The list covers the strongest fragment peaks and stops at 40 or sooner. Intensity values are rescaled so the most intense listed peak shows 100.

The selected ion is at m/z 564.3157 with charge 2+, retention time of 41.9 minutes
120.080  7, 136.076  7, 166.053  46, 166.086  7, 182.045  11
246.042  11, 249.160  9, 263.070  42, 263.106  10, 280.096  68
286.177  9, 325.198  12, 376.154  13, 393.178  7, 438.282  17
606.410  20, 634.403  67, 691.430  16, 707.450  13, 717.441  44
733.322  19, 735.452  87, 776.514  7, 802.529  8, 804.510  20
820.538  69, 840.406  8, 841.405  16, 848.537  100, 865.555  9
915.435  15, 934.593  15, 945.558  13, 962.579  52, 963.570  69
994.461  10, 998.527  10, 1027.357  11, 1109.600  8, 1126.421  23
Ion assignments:
ion	m/z
y1 +M(ox)	166.053
y2 +N	280.096
y3 +L	393.178
b3 +APR	325.198
b4 +I	438.282
b6 +PV	634.403
b7 +T	735.452
b8 +L	848.537
b9 +N	962.579
y2-NH3	263.070
y3-NH3	376.154
b7-H2O	717.441
b9-NH3	945.558
a6	606.410
a8	820.538
Hits:
* APRIPVTLNM(ox) (secure, 99%)
PTMs: oxidation on M10 | Elemental formula: C49H86N14O14S | Calculated monoisotopic mass: 1126.6169 Da | Error: -0.0 ppm | Intensity explained: 65% | Bonds covered: 6 of 9 | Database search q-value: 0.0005 | Species: Homo sapiens | Order taken from the database: A1-R3, P5-V6

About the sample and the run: This one is from Homo sapiens. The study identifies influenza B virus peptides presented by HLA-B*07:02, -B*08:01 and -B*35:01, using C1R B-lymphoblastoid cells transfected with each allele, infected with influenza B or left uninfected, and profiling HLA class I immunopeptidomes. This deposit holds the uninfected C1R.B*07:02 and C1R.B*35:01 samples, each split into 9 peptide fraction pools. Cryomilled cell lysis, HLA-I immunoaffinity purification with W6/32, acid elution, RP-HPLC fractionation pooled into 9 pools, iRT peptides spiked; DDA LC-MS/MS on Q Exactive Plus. Experimental condition: strain: C1R.B*07:02; material: B-lymphoblastoid cells; genotype: transfected with HLA-B*07:02; treatment: uninfected; extract: HLA class I peptides immunopurified with W6/32 antibody; fraction: pool 2. Which protease was used? None; the peptides were measured undigested.